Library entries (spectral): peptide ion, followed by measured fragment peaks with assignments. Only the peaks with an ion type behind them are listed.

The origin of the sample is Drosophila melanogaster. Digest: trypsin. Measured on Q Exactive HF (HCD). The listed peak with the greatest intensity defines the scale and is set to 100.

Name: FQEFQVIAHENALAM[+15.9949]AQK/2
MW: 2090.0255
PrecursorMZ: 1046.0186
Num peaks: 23
147.113 14 y1
258.143 35 y2-NH3
259.109 16 b2-NH3
276.134 98 b2
346.208 43 y3
387.165 29 b3-H2O
405.177 100 b3
429.245 15 y4-CH4SO
493.245 15 y4
500.281 12 y5-CH4SO
504.246 12 internal-EFQV
564.282 16 y5
779.370 18 b6
991.476 13 y9
1014.027 66 prec-CH4SO++
1064.543 51 y10-CH4SO
1128.545 44 y10
1135.589 52 y11-CH4SO
1199.594 72 y11
1312.669 52 y12
1411.734 15 y13
1414.677 16 b12
1527.758 13 b13
Confidence: 99%